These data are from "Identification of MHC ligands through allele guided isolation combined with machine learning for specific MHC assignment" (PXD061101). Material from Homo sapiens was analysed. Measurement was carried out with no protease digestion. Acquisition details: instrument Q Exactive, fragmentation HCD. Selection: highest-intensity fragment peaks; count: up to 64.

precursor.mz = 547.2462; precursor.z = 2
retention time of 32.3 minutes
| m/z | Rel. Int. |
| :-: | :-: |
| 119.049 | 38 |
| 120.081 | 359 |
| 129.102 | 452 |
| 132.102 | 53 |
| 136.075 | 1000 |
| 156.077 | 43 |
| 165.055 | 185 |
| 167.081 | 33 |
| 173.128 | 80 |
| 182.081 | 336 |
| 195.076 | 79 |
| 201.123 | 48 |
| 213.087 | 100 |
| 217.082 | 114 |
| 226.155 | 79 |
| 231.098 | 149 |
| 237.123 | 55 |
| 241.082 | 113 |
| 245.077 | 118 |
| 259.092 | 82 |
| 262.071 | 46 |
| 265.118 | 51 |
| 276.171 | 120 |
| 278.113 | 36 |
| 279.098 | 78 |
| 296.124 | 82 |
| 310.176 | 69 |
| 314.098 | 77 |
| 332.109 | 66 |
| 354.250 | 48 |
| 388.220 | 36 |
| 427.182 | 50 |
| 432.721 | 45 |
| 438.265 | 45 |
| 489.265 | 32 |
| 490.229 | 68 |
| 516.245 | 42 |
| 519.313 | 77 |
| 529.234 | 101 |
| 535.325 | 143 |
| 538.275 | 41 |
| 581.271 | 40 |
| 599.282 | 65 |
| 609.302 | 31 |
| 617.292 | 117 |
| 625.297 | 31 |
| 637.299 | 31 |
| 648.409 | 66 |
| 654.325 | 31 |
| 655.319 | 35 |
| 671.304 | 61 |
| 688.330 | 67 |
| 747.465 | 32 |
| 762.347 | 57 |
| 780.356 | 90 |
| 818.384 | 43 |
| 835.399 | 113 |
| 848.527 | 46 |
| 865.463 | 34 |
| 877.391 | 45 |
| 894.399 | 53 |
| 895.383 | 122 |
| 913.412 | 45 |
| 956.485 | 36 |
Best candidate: EEFKTYNY (secure, 99%)
PTMs: none
Calculated mass: 1092.4764 Da
Precursor mass error: +1.3 ppm
Intensity explained: 51%
Cleavages seen: 4 of 7
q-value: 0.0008
Order not shown by the fragments: K4-Y6
Matched peaks: 136.08 -> Imm-Y, 120.08 -> Imm-F, 182.08 -> y1, 231.10 -> a2, 895.38 -> b7-NH3, 276.17 -> internal-FK, 617.29 -> b5-H2O, 241.08 -> b2-H2O, 835.40 -> y6, 780.36 -> b6-H2O, 259.09 -> b2, 296.12 -> y2, 279.10 -> y2-NH3, 688.33 -> y5, 671.30 -> y5-NH3, 237.12 -> internal-TY-CO, 894.40 -> b7-H2O, 265.12 -> internal-TY, 516.25 -> b4-H2O, 278.11 -> y2-H2O